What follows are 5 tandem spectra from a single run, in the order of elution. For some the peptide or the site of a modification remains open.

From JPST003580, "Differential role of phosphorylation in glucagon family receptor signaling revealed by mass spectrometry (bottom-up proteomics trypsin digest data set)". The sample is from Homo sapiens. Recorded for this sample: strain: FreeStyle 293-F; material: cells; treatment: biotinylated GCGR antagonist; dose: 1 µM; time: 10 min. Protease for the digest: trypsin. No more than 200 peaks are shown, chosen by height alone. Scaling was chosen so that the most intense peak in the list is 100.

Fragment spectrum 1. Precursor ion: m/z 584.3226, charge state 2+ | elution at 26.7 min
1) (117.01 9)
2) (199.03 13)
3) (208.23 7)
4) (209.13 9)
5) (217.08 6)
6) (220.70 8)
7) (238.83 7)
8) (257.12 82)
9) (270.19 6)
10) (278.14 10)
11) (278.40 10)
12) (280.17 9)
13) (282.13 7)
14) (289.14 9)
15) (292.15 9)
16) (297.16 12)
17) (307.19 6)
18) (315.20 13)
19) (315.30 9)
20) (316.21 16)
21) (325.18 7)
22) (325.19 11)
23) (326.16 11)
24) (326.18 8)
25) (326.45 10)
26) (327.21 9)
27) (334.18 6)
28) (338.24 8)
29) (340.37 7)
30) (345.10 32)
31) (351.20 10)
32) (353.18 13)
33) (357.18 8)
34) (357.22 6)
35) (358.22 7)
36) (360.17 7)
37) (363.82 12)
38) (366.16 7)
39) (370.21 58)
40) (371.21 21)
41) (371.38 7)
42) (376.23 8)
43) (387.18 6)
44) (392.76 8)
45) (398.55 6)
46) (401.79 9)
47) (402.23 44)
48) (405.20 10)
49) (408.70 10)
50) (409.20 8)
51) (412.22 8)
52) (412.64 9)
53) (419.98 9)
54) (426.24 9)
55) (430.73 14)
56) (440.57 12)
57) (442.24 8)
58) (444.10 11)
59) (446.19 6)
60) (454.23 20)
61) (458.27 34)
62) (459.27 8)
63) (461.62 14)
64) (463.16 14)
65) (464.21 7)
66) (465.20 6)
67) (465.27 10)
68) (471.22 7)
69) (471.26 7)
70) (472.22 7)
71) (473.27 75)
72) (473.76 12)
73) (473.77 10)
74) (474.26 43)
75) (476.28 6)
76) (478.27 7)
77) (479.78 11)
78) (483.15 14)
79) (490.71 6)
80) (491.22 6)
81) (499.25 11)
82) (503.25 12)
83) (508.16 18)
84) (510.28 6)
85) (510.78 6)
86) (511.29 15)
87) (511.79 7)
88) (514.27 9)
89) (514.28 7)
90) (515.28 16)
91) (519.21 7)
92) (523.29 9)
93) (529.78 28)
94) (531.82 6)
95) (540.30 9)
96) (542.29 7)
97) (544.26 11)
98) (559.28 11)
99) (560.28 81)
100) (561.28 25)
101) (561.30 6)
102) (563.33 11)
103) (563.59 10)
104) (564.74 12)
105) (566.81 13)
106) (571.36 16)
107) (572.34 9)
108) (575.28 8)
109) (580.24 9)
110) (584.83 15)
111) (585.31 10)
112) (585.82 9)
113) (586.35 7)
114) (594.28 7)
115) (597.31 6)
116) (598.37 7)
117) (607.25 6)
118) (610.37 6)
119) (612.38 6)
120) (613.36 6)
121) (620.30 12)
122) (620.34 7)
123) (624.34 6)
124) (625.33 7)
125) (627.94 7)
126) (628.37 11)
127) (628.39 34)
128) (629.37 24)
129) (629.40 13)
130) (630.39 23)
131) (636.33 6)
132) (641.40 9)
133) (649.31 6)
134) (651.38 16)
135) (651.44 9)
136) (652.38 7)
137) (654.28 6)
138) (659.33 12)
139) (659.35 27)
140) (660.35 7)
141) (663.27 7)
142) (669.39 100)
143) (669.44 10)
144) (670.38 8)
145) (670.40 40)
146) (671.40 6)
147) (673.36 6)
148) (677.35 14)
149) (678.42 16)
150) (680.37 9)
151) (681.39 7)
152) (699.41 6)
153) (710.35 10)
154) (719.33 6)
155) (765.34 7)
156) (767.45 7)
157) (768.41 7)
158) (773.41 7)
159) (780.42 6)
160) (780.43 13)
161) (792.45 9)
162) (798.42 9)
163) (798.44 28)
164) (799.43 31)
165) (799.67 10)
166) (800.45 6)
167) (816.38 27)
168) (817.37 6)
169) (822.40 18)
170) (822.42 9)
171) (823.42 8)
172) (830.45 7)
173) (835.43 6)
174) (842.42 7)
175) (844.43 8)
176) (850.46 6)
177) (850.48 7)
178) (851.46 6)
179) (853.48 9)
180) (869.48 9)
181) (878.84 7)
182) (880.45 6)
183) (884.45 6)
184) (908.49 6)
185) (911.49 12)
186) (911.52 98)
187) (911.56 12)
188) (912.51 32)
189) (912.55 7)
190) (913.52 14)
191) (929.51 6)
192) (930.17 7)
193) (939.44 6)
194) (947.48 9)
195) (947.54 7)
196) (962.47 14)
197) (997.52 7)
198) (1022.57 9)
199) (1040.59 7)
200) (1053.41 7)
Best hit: (cam)-AQLEPVASPAK
ID confidence: 0.70
Alternative assignments: something else (confidence 0.30)
Assignments: y3 315.20; y4 402.23; y5 473.27; y6 572.34; y7 669.39; y8 798.44; y9 911.52; b2 257.12; b3 370.21; b4 499.25; y7-H2O 651.38; y8-H2O 780.42; y10-H2O++ 511.29; b3-NH3 353.18; b6-H2O 677.35; b8-H2O 835.43; PVASPA internal 523.29; b3 isotope 371.21; y10-H2O++ isotope 511.79; y7-H2O isotope 652.38; y7 isotope 670.40; y7 2nd isotope 671.40

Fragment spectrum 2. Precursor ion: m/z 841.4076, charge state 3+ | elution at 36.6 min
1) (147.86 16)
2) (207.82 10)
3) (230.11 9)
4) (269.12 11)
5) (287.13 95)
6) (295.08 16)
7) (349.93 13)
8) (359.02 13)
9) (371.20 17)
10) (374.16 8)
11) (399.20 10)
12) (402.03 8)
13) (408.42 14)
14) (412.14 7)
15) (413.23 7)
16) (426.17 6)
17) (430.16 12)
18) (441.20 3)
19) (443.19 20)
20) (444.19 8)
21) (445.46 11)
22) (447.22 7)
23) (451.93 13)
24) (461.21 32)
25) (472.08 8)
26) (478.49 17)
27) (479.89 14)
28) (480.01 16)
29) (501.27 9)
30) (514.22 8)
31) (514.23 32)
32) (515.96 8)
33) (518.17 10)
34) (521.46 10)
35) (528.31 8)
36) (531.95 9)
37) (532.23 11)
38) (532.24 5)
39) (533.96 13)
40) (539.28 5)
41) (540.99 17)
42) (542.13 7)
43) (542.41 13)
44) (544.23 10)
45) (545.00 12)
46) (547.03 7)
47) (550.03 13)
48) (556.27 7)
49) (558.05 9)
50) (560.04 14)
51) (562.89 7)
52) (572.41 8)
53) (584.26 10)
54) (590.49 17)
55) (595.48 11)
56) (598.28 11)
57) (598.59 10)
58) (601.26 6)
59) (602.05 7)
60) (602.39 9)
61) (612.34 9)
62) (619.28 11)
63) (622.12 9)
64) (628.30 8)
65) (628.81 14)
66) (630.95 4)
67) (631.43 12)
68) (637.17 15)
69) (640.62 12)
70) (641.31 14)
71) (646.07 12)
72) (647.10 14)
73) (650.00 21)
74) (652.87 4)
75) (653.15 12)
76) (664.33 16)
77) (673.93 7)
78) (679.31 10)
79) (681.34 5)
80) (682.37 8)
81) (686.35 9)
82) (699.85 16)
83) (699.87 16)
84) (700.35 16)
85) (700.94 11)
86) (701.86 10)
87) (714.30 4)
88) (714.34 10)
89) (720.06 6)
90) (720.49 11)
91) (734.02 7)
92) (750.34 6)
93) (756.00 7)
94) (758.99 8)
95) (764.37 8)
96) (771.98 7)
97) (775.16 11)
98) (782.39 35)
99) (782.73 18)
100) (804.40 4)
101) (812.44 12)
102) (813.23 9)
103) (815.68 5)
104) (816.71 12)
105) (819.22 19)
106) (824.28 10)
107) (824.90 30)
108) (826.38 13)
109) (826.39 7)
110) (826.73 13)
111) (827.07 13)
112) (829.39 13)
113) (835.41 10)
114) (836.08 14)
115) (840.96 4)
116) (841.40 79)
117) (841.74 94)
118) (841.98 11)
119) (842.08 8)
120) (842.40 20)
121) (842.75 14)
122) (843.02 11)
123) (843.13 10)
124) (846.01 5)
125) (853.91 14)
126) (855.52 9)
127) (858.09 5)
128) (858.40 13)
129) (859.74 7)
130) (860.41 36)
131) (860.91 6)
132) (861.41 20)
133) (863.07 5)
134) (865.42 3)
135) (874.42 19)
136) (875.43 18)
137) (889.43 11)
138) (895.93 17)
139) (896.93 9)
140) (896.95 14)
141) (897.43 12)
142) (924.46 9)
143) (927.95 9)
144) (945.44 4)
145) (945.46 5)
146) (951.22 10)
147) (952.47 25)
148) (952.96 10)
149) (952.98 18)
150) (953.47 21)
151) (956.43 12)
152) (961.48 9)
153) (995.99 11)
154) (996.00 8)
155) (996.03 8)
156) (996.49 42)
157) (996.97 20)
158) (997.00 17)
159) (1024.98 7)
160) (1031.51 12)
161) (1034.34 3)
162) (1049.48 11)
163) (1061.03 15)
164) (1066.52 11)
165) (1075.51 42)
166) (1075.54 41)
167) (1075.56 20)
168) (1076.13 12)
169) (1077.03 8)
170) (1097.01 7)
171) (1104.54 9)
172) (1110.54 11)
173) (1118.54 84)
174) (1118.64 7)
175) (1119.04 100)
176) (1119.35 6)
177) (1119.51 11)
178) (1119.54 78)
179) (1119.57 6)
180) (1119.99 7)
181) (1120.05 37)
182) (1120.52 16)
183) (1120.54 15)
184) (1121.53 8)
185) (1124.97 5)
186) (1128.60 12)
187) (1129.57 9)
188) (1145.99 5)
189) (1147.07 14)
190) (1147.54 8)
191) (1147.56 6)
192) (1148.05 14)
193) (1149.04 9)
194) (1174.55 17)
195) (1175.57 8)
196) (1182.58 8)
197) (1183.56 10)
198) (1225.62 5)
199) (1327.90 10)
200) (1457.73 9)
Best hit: (cam)-TQSSASLAASYAAQQHPQAAASYR
ID confidence: 0.25
Alternative assignments: something else (confidence 0.75)
Assignments: y11++ 628.81; y12++ 664.33; y13++ 699.85; y15++ 824.90; y16++ 860.41; y17++ 895.93; y18++ 952.47; y19++ 995.99; y20++ 1031.51; y22++ 1118.54; y23++ 1182.58; b2 287.13; b3 374.16; b5 532.23; b9 874.42; b23++ 1174.55; y10-H2O 1110.54; y10-NH3++ 556.27; y21-NH3++ 1066.52; b2-H2O 269.12; b4-H2O 443.19; b5-H2O 514.23; b6-H2O 601.26; b7-H2O 714.34; p-H2O+++ 835.41; p+++ 841.40; AAS internal 230.11; AAQQ internal 399.20; y13++ isotope 700.35; p+++ isotope 841.74; p+++ 2nd isotope 842.08; y16++ isotope 860.91; b9 isotope 875.43; y18++ isotope 952.98; y18++ 2nd isotope 953.47; y22++ isotope 1119.04; y22++ 2nd isotope 1119.54; y22++ 3rd isotope 1120.05

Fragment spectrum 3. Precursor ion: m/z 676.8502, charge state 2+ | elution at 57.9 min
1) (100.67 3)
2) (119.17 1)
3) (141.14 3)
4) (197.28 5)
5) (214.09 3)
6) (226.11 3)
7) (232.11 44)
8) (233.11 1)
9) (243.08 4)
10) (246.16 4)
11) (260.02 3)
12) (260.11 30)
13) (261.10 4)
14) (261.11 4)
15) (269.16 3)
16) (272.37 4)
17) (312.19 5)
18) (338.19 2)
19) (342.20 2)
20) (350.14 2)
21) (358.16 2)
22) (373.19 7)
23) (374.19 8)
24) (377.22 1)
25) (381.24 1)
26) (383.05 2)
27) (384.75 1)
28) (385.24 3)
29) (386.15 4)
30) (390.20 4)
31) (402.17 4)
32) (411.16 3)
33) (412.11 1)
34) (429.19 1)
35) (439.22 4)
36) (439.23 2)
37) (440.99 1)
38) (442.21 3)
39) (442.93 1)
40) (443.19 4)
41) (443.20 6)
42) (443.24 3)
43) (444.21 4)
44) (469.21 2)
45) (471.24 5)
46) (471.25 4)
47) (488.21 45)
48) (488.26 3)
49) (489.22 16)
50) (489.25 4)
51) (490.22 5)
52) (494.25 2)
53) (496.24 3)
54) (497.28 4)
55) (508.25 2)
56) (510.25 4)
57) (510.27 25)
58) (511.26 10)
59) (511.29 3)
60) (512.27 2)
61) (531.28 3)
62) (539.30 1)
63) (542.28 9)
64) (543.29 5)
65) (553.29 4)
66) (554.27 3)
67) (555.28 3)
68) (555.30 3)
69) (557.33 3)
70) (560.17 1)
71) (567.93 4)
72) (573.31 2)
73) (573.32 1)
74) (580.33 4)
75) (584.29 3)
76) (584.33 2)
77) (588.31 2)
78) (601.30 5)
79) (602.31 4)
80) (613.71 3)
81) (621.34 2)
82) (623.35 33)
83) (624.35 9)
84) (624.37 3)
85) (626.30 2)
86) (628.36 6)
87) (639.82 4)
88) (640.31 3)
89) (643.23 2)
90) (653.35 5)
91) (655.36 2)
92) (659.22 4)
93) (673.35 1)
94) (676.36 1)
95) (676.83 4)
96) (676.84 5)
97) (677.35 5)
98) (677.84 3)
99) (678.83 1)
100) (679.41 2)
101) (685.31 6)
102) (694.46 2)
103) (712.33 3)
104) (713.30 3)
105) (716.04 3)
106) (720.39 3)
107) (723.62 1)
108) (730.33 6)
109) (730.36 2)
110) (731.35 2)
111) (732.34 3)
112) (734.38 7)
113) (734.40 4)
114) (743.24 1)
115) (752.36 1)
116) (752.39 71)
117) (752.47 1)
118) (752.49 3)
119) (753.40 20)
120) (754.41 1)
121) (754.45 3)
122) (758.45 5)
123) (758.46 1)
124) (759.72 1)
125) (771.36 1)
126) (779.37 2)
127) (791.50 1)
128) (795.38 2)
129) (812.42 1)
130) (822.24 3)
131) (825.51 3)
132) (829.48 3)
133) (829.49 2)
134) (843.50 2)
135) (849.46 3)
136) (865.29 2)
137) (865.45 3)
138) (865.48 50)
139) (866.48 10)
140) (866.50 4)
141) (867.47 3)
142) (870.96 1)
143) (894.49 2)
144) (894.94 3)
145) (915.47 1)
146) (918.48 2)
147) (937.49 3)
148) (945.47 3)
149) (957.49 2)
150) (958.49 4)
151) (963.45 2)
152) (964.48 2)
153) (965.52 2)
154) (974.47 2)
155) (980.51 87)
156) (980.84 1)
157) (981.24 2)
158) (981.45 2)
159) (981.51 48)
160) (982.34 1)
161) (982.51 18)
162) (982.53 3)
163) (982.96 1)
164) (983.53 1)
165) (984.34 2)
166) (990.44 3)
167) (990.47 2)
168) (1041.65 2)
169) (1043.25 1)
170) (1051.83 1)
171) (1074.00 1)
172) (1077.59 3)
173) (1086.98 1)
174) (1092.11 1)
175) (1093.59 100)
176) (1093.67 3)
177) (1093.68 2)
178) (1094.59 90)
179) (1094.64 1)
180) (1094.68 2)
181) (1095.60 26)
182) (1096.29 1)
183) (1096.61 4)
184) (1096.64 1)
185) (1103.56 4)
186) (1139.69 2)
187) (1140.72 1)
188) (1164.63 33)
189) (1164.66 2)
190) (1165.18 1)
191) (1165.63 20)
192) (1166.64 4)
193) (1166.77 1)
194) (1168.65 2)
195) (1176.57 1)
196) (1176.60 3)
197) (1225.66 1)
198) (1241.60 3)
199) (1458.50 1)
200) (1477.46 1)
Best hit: (cam)-MALDIEIATYR
ID confidence: 0.85
Alternative assignments: M(cam)ALDIEIATYR (confidence 0.05)
Assignments for the first candidate: y2 338.19; y3 439.23; y4 510.27; y5 623.35; y6 752.39; y7 865.48; y8 980.51; y9 1093.59; y10 1164.63; b2 260.11; b3 373.19; b4 488.21; b5 601.30; b6 730.33; y6-H2O 734.38; b6-H2O 712.33; a2 232.11; a5 573.31; p++ 676.84; LDI internal 342.20; DIE internal 358.16; b2 isotope 261.11; b4 isotope 489.22; b4 2nd isotope 490.22; y5 isotope 624.35; p++ isotope 677.35; y6 isotope 753.40; y6 2nd isotope 754.41; y7 isotope 866.48; y9 isotope 1094.59; y9 2nd isotope 1095.60; y10 isotope 1165.63; y10 2nd isotope 1166.64

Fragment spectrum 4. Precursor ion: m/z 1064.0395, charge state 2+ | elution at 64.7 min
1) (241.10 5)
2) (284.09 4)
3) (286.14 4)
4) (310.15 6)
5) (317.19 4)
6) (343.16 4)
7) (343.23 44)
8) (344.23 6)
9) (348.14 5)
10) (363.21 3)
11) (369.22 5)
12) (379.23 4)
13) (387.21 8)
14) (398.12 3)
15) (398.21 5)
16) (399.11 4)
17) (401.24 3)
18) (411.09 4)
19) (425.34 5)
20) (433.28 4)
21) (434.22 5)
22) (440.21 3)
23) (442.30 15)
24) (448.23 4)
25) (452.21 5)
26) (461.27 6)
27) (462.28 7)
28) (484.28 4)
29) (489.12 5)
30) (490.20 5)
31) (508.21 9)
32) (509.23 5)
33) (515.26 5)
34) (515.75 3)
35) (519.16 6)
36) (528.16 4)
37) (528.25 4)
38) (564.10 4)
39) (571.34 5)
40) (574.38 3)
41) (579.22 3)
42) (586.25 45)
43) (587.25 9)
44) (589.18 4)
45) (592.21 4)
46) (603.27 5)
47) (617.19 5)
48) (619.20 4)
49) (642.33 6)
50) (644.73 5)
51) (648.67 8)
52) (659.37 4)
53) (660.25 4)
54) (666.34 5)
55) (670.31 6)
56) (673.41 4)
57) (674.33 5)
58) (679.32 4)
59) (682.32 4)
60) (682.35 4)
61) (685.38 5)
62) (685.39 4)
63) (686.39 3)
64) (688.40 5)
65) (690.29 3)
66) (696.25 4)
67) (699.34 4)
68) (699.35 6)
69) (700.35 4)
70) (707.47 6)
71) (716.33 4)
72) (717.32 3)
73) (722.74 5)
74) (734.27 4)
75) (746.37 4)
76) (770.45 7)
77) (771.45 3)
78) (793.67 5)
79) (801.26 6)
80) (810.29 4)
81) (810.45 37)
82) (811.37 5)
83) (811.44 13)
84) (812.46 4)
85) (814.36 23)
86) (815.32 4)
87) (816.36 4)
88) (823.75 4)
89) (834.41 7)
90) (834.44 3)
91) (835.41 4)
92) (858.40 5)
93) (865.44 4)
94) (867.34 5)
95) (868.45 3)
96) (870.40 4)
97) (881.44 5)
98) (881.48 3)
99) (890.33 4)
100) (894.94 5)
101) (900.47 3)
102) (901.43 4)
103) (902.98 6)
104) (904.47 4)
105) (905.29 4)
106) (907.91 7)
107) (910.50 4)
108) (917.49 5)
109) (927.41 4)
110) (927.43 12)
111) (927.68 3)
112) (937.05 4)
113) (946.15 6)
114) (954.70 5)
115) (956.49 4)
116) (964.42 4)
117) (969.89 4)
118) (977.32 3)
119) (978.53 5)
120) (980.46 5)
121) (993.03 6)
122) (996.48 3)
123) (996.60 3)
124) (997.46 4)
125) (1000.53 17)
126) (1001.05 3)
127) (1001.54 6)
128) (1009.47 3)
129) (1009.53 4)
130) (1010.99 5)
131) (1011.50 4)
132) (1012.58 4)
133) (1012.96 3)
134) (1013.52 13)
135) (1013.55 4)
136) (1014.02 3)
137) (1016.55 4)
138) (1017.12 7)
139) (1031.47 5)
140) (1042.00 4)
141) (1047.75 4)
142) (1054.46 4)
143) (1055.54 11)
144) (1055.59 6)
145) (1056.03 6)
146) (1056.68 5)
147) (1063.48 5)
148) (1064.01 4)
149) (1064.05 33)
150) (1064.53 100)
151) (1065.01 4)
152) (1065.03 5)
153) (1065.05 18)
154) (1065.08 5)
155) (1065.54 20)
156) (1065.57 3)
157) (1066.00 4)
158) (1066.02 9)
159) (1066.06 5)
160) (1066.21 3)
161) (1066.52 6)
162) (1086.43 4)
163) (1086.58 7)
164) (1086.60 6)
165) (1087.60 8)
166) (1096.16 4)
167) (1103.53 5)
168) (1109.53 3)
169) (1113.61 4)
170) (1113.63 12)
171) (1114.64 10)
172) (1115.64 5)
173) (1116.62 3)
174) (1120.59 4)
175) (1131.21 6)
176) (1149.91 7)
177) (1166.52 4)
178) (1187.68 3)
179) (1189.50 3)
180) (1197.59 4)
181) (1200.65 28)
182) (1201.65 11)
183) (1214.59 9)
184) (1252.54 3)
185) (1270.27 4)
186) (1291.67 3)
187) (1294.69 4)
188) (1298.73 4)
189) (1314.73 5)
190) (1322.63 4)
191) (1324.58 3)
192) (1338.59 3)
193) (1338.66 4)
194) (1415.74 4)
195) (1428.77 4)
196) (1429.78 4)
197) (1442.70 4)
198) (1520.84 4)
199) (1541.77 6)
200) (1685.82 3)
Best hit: (cam)-LDGNELDLSLSDLNEVPVK
ID confidence: 0.75
Alternative assignments: something else (confidence 0.25)
Assignments: y3 343.23; y4 442.30; y5 571.34; y6 685.39; y9 1000.53; y10 1113.61; y11 1200.65; y13 1428.77; b2 286.14; b3 343.16; b5 586.25; b6 699.34; b7 814.36; b8 927.43; b11 1214.59; b13 1442.70; b6-NH3 682.32; b9-H2O 996.48; b9-NH3 997.46; b10-H2O 1109.53; p-NH3++ 1055.54; p++ 1064.05; LSLS internal 401.24; y3 isotope 344.23; b5 isotope 587.25; y6 isotope 686.39; p-NH3++ isotope 1056.03; y11 isotope 1201.65; y13 isotope 1429.78

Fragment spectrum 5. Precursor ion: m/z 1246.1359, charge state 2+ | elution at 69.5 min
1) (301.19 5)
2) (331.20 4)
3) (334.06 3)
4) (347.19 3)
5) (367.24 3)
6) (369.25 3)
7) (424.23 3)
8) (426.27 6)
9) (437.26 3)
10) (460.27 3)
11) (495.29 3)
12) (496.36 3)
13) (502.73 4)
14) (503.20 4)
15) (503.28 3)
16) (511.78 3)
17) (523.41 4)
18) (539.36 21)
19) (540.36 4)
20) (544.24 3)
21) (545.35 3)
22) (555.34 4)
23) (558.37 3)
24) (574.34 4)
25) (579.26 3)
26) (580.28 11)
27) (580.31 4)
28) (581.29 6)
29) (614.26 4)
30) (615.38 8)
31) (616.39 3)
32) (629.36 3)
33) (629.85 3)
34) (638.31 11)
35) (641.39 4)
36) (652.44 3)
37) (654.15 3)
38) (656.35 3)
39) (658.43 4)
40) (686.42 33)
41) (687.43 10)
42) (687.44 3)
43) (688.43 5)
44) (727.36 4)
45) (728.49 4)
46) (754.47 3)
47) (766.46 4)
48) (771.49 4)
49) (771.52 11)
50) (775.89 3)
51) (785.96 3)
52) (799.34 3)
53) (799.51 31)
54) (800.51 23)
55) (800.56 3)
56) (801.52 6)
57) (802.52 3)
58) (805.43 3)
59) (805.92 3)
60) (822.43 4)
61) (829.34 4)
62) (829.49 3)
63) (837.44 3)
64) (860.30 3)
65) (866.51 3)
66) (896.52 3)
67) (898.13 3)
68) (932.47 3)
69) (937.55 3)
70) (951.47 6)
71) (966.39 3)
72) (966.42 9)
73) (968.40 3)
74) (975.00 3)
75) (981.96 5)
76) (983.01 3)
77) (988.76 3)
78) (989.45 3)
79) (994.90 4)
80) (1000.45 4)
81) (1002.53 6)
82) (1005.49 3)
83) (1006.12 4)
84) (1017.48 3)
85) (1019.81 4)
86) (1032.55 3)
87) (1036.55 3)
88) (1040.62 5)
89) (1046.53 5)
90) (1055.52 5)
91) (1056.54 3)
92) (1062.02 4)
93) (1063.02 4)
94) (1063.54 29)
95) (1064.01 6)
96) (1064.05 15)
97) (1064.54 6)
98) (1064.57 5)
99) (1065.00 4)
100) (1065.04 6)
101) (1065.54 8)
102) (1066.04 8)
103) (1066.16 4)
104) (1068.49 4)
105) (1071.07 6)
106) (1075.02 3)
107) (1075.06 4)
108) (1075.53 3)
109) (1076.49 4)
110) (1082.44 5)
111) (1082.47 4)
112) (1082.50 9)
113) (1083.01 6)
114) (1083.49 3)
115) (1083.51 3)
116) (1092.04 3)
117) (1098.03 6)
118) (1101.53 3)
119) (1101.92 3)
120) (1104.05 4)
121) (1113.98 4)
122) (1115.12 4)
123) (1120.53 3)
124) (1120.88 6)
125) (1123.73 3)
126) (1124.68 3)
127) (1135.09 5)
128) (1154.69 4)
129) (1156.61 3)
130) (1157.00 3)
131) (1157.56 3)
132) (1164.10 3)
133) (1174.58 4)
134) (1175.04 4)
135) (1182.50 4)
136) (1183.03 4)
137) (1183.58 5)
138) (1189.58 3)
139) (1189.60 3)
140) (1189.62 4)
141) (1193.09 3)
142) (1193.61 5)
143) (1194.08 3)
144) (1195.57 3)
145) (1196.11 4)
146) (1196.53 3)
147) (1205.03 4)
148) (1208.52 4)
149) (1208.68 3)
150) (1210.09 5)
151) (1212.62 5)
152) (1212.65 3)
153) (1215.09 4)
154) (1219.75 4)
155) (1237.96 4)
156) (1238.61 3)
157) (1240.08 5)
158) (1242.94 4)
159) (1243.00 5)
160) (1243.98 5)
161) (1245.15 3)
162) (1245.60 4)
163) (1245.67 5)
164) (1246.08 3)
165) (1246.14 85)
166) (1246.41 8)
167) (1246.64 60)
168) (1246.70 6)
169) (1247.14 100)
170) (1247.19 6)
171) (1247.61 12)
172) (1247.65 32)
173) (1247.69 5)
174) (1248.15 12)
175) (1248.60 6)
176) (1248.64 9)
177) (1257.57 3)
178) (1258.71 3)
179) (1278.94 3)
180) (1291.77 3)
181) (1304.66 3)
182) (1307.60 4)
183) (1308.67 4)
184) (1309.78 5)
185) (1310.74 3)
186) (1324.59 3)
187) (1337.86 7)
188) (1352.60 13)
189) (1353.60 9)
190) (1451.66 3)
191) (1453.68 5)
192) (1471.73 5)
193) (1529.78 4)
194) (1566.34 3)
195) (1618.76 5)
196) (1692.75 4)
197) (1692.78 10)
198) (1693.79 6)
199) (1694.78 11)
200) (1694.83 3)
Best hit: ILAAGLFLPGSVGITDPC(cam)ESGNFR
ID confidence: 0.85
Alternative assignments: something else (confidence 0.15)
Assignments: y5 580.28; y8 966.42; y10 1182.50; y12 1352.60; y13 1451.66; y16 1692.75; y20++ 1062.02; y23++ 1189.60; b4 369.25; b5 426.27; b6 539.36; b7 686.42; b8 799.51; b11 1040.62; b14 1309.78; b14-H2O 1291.77; a7 658.43; p++ 1246.14; b6 isotope 540.36; b7 isotope 687.43; b7 2nd isotope 688.43; b8 isotope 800.51; b8 2nd isotope 801.52; b8 3rd isotope 802.52; p++ isotope 1246.64; p++ 2nd isotope 1247.14; p++ 3rd isotope 1247.65; y12 isotope 1353.60